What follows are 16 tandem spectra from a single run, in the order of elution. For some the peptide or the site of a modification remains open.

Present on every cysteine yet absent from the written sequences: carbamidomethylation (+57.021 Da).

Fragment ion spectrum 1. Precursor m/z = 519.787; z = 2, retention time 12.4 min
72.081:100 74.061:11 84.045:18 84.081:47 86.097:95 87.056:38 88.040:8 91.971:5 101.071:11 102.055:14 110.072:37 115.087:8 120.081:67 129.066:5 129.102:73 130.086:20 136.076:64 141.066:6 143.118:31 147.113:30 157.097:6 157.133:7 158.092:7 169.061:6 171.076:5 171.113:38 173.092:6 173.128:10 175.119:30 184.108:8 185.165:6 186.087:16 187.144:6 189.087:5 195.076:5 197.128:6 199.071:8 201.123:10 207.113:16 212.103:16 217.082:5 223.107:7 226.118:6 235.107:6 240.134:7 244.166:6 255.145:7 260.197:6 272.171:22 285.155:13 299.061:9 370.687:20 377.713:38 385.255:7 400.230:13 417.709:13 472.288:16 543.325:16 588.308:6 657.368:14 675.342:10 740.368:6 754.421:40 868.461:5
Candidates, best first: {"GLPGGNASLPR": "95%"}
Mods: none
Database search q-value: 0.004
Measured neutral mass: 1037.559 Da
Residues whose order the peaks leave open: G1-L2, P3-G5
Peak assignments:
175.119 → y1
272.171 → y2
385.255 → y3
472.288 → y4
543.325 → y5
657.368 → y6
868.461 → y9
171.113 → b2
158.092 → y1-NH3
255.145 → y2-NH3
143.118 → a2
212.103 → int PGG
86.097 → immonium L/I
87.056 → immonium N

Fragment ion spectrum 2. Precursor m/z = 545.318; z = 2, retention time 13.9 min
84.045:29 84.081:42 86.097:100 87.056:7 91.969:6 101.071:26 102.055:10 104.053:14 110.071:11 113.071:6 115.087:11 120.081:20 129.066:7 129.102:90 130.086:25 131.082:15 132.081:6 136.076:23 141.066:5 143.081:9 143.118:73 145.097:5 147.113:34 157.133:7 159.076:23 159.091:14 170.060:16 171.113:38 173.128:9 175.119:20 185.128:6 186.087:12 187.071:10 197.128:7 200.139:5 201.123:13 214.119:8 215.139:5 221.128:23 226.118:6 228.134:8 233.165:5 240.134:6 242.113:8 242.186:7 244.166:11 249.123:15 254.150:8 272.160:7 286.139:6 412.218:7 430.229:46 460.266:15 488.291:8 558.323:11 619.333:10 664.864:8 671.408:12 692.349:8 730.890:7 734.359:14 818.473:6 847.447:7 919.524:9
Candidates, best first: no reliable match
Measured neutral mass: 1088.621 Da

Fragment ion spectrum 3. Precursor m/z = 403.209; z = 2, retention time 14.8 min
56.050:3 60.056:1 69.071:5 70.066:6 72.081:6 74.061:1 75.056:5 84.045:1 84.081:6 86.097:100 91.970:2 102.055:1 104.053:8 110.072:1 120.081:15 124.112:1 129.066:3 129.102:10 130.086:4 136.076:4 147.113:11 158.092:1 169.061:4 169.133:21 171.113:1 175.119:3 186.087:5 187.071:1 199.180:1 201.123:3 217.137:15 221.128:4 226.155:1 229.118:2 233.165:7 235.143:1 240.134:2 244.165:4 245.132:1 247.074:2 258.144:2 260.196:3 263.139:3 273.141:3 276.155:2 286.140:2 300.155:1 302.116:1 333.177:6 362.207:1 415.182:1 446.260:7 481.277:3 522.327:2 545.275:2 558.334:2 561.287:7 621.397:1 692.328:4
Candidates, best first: {"IMDLGEK": "95%"}
Mods: none
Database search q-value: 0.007
Measured neutral mass: 804.403 Da
Residues whose order the peaks leave open: none
Peak assignments:
147.113 → y1
276.155 → y2
333.177 → y3
446.260 → y4
561.287 → y5
692.328 → y6
245.132 → b2
129.102 → y1-H2O
130.086 → y1-NH3
258.144 → y2-H2O
217.137 → a2
169.061 → int GE-H2O
171.113 → int LG
187.071 → int GE
201.123 → int DL-CO
229.118 → int DL
247.074 → int MD
286.140 → int DLG
300.155 → int LGE
415.182 → int DLGE
84.045 → immonium E-H2O
84.081 → immonium K-NH3
86.097 → immonium L/I
102.055 → immonium E
104.053 → immonium M

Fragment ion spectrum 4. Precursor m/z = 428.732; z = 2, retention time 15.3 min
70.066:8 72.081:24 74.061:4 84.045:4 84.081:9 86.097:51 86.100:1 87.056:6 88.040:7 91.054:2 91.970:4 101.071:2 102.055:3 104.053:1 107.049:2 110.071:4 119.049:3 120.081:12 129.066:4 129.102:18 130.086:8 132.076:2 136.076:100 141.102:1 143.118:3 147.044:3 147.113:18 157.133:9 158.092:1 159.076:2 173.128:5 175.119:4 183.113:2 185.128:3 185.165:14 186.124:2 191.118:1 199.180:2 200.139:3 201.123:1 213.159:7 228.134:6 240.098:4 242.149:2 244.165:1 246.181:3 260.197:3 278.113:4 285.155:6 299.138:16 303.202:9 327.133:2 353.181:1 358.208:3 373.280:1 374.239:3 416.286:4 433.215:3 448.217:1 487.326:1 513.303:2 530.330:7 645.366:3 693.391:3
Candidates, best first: {"YYNIGVK": "95%"}
Mods: none
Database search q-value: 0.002
Measured neutral mass: 855.449 Da
Residues whose order the peaks leave open: none
Peak assignments:
147.113 → y1
246.181 → y2
303.202 → y3
416.286 → y4
530.330 → y5
693.391 → y6
327.133 → b2
129.102 → y1-H2O
130.086 → y1-NH3
513.303 → y5-NH3
299.138 → a2
200.139 → int NI-CO
228.134 → int NI
278.113 → int YN
285.155 → int NIG
448.217 → int YNIG
72.081 → immonium V
84.081 → immonium K-NH3
86.097 → immonium L/I
87.056 → immonium N
136.076 → immonium Y

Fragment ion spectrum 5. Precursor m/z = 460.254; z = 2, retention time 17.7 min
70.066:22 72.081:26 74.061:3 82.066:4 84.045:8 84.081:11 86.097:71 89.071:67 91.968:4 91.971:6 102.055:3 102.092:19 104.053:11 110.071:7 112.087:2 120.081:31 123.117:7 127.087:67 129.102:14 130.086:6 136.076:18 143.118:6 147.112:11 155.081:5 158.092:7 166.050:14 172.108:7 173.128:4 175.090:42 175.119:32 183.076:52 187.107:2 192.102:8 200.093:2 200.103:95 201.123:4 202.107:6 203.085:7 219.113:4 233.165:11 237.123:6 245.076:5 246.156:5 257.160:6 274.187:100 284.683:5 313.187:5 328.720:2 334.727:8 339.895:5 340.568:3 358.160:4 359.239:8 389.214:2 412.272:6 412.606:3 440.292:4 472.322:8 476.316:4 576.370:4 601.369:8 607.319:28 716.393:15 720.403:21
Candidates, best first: {"AQIFADVR": "60%"}
Measured neutral mass: 918.493 Da
Peak assignments:
175.119 → y1
274.187 → y2
389.214 → y3
607.319 → y5
720.403 → y6
200.103 → b2
313.187 → b3
158.092 → y1-NH3
257.160 → y2-NH3
183.076 → b2-NH3
172.108 → a2
219.113 → int FA
72.081 → immonium V
84.045 → immonium Q-NH3
86.097 → immonium L/I
112.087 → immonium R-NH3
120.081 → immonium F

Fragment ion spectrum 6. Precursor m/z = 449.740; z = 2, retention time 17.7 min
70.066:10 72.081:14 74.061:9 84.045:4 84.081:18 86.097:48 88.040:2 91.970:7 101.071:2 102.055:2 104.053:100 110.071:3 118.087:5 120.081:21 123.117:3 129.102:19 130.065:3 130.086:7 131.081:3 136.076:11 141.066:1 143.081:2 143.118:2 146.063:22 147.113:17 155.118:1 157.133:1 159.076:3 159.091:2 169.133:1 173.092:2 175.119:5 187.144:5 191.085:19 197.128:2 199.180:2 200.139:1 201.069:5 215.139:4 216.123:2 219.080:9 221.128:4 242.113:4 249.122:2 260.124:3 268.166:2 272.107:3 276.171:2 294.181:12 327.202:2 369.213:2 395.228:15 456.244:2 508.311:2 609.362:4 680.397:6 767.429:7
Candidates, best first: {"MSATITFK": "98%"}
Mods: none
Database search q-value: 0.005
Measured neutral mass: 897.465 Da
Residues whose order the peaks leave open: none
Peak assignments:
147.113 → y1
294.181 → y2
395.228 → y3
508.311 → y4
609.362 → y5
680.397 → y6
767.429 → y7
219.080 → b2
129.102 → y1-H2O
130.086 → y1-NH3
276.171 → y2-H2O
201.069 → b2-H2O
272.107 → b3-H2O
191.085 → a2
131.081 → int SA-CO
141.066 → int SA-H2O
159.076 → int SA
173.092 → int AT
187.144 → int TI-CO
197.128 → int TI-H2O
215.139 → int TI
221.128 → int TF-CO
242.113 → int SAT-H2O
249.122 → int TF
260.124 → int SAT
74.061 → immonium T
84.081 → immonium K-NH3
86.097 → immonium L/I
104.053 → immonium M
120.081 → immonium F

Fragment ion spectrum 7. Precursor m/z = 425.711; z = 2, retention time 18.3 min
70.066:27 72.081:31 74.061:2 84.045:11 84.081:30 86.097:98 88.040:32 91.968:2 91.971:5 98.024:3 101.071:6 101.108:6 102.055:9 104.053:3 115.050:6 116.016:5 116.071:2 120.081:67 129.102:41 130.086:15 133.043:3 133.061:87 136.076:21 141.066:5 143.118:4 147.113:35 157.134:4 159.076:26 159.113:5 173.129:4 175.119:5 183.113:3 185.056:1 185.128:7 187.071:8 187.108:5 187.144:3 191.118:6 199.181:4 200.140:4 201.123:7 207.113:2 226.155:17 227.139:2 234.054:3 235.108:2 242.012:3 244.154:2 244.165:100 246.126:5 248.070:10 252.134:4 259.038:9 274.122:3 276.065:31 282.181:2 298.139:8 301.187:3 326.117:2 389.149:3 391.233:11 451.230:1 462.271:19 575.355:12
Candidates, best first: {"DCIAFPK": "80%"}
Measured neutral mass: 849.407 Da
Peak assignments:
147.113 → y1
244.165 → y2
391.233 → y3
462.271 → y4
575.355 → y5
276.065 → b2
389.149 → b3
129.102 → y1-H2O
130.086 → y1-NH3
226.155 → y2-H2O
227.139 → y2-NH3
88.040 → a1
248.070 → a2
157.134 → int IA-CO
185.128 → int IA
246.126 → int CI-CO
274.122 → int CI
70.066 → immonium P
84.081 → immonium K-NH3
86.097 → immonium L/I
101.108 → immonium K
120.081 → immonium F
133.043 → immonium C(cam)

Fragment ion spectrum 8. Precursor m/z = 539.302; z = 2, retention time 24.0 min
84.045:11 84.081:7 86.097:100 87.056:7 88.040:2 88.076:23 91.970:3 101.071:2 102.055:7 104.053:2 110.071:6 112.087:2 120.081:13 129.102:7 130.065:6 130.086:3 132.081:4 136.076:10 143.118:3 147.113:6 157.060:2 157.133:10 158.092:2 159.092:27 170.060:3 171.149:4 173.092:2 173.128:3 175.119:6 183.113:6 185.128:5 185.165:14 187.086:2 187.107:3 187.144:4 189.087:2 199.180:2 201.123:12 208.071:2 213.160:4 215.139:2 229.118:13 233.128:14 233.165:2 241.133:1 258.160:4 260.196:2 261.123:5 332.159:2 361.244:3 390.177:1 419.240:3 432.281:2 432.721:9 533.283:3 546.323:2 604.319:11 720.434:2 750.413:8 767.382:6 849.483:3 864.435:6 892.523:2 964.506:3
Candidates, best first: {"IDVGFNATLK": "99%"}
Mods: none
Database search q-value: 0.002
Measured neutral mass: 1076.589 Da
Residues whose order the peaks leave open: G4-F5
Peak assignments:
147.113 → y1
260.196 → y2
361.244 → y3
432.281 → y4
546.323 → y5
750.413 → y7
849.483 → y8
964.506 → y9
229.118 → b2
129.102 → y1-H2O
130.086 → y1-NH3
201.123 → a2
390.177 → int GFNA
84.081 → immonium K-NH3
86.097 → immonium L/I
87.056 → immonium N
88.040 → immonium D
120.081 → immonium F

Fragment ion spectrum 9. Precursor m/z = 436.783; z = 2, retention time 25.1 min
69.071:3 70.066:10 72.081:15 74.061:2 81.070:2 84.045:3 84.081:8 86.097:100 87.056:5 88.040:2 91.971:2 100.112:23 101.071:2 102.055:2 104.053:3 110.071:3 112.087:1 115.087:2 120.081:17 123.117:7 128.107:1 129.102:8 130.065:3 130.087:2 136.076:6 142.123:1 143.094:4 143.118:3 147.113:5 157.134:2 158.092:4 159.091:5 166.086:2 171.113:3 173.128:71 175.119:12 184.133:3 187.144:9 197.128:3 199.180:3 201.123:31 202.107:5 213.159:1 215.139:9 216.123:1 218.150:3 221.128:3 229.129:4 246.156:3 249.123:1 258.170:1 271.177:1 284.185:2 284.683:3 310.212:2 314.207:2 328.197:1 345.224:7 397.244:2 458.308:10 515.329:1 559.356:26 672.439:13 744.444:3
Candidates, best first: {"SILTIVAR": "90%"}
Mods: none
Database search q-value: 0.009
Measured neutral mass: 871.551 Da
Residues whose order the peaks leave open: S1-I2
Peak assignments:
175.119 → y1
246.156 → y2
345.224 → y3
458.308 → y4
559.356 → y5
672.439 → y6
201.123 → b2
314.207 → b3
158.092 → y1-NH3
229.129 → y2-NH3
328.197 → y3-NH3
271.177 → y5-H2O^2
397.244 → b4-H2O
173.128 → a2
143.118 → int VA-CO
171.113 → int VA
187.144 → int LT-CO
197.128 → int LT-H2O
213.159 → int IV
215.139 → int LT
72.081 → immonium V
74.061 → immonium T
86.097 → immonium L/I
112.087 → immonium R-NH3

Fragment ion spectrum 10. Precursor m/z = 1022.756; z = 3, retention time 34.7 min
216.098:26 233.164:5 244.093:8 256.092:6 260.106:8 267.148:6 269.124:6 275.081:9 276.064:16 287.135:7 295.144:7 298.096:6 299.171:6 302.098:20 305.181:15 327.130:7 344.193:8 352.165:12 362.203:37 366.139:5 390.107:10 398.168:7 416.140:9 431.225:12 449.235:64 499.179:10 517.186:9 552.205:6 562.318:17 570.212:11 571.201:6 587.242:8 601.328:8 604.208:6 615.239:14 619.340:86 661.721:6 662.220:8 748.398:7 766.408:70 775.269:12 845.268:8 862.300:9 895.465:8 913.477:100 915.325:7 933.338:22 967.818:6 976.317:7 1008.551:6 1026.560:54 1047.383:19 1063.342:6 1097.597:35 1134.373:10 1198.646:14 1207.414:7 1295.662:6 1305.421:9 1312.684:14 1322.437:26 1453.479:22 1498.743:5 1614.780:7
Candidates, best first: unknown
Measured neutral mass: 3065.246 Da

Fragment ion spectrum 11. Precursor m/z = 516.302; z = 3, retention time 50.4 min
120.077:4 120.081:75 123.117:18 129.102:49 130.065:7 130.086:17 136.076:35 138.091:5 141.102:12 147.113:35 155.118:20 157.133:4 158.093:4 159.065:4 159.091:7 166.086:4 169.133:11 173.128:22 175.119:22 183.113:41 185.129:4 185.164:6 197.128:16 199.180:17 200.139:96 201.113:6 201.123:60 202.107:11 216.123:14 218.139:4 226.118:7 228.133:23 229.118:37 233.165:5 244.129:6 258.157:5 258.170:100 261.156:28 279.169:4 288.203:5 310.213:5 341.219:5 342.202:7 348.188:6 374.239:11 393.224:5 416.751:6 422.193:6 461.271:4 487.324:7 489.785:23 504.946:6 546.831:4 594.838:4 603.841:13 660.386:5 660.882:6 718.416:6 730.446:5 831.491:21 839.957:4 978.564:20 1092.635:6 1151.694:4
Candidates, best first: {"NLLDIFTDKLLNK": "99%"}
Mods: none
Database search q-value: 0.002
Measured neutral mass: 1545.884 Da
Residues whose order the peaks leave open: N1-L2, D4-I5, D8-K9
Peak assignments:
147.113 → y1
261.156 → y2
374.239 → y3
487.324 → y4
730.446 → y6
831.491 → y7
978.564 → y8
489.785 → y8^2
603.841 → y10^2
660.386 → y11^2
228.133 → b2
341.219 → b3
129.102 → y1-H2O
130.086 → y1-NH3
244.129 → y2-NH3
594.838 → y10-H2O^2
200.139 → a2
342.202 → int LLD
120.081 → immonium F
660.882 → y11^2 13C

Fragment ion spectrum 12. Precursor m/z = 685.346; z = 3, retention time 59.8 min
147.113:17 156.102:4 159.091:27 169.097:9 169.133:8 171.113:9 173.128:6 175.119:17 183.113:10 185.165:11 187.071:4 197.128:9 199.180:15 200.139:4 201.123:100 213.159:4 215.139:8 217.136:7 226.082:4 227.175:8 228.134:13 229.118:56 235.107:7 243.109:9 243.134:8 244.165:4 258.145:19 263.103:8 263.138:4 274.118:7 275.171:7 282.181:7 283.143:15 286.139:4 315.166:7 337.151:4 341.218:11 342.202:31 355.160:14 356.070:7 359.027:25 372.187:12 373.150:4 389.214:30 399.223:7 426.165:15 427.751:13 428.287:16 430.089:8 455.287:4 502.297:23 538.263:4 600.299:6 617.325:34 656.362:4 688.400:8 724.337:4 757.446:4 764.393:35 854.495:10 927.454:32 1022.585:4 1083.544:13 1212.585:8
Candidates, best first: {"DILLNSWEGVYFDINQK": "99%"}
Mods: none
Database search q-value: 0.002
Measured neutral mass: 2053.016 Da
Residues whose order the peaks leave open: D1-I2, N5-S6, G9-V10
Peak assignments:
147.113 → y1
275.171 → y2
389.214 → y3
502.297 → y4
617.325 → y5
764.393 → y6
927.454 → y7
1083.544 → y9
1212.585 → y10
229.118 → b2
342.202 → b3
455.287 → b4
656.362 → b6
258.145 → y2-NH3
372.187 → y3-NH3
600.299 → y5-NH3
201.123 → a2
187.071 → int EG
199.180 → int IL-CO
200.139 → int LN-CO
227.175 → int IL
228.134 → int LN
235.107 → int FD-CO
243.109 → int NQ
263.103 → int FD
263.138 → int VY
274.118 → int SW
286.139 → int EGV
315.166 → int LNS
341.218 → int LLN
373.150 → int WEG
426.165 → int YFD
159.091 → immonium W

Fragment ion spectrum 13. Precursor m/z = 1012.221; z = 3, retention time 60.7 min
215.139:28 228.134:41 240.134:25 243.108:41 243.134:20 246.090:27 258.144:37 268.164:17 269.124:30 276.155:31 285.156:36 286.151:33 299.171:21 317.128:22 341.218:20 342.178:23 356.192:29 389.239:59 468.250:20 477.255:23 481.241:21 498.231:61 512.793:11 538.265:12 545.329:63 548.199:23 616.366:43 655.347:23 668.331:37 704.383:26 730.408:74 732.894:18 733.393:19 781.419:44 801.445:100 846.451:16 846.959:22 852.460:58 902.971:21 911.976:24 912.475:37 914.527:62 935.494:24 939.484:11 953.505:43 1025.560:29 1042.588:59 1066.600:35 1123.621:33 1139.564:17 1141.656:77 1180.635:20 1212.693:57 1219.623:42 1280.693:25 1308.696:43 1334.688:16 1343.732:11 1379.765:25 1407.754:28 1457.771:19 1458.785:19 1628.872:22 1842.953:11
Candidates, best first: no reliable match
Measured neutral mass: 3033.641 Da

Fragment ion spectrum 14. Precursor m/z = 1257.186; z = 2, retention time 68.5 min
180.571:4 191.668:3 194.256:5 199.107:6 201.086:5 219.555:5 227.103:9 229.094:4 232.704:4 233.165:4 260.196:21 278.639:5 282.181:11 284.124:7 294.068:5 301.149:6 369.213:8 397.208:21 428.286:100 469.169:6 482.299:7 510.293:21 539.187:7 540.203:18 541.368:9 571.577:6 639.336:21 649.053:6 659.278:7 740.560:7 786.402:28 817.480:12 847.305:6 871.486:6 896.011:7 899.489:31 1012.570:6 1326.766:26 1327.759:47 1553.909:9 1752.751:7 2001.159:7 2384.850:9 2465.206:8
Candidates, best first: not identified
Measured neutral mass: 2512.357 Da

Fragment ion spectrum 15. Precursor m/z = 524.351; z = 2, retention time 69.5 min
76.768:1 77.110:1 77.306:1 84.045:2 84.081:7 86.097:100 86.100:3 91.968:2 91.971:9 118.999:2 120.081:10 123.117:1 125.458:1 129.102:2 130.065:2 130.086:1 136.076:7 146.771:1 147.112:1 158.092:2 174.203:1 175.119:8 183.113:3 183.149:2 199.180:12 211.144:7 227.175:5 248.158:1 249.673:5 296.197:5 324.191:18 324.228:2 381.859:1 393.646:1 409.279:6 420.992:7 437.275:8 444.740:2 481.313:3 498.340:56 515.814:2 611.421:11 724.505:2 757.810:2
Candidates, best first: {"[-17.0265]-QVILIPLLR": "60%"}
Measured neutral mass: 1046.687 Da
Peak assignments:
175.119 → y1
498.340 → y4
249.673 → y4^2
611.421 → y5
724.505 → y6
324.191 → b3
437.275 → b4
158.092 → y1-NH3
481.313 → y4-NH3
84.045 → a1
183.113 → a2
296.197 → a3
409.279 → a4
183.149 → int IP-CO
199.180 → int IL-CO
211.144 → int IP
227.175 → int IL
324.228 → int LIP
86.097 → immonium L/I

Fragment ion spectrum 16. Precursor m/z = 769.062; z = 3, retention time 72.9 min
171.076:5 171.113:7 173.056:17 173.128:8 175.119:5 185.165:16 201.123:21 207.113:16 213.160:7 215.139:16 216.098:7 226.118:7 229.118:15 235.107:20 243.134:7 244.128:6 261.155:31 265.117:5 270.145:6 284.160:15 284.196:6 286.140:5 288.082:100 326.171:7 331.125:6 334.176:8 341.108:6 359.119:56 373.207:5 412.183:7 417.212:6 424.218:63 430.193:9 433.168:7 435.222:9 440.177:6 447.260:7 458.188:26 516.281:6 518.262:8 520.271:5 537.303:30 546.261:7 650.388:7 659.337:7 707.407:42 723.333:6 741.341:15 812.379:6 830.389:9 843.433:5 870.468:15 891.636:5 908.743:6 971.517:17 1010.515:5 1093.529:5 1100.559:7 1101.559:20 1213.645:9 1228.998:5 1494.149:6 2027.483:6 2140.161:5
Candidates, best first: {"DGDAVTSIAYVIETYGIIYNK": "99%"}
Mods: none
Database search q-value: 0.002
Measured neutral mass: 2304.164 Da
Residues whose order the peaks leave open: D1-G2, T6-A9, Y10-V11, N20-K21
Peak assignments:
261.155 → y2
424.218 → y3
537.303 → y4
650.388 → y5
707.407 → y6
870.468 → y7
971.517 → y8
1100.559 → y9
1213.645 → y10
173.056 → b2
288.082 → b3
359.119 → b4
458.188 → b5
830.389 → b9
244.128 → y2-NH3
520.271 → y4-NH3
341.108 → b4-H2O
440.177 → b5-H2O
741.341 → b8-H2O
812.379 → b9-H2O
331.125 → a4
430.193 → a5
171.113 → int AV
173.128 → int VT-CO
185.165 → int VI-CO
201.123 → int VT
207.113 → int AY-CO
213.160 → int VI
215.139 → int IE-CO
235.107 → int AY
243.134 → int IE
265.117 → int TY
284.196 → int GII
286.140 → int DAV
334.176 → int AYV
373.207 → int TSIA
435.222 → int SIAY
447.260 → int IAYV

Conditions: Enzyme used for proteolysis: trypsin. Peptides were fragmented with HCD and the spectra were recorded on Q Exactive.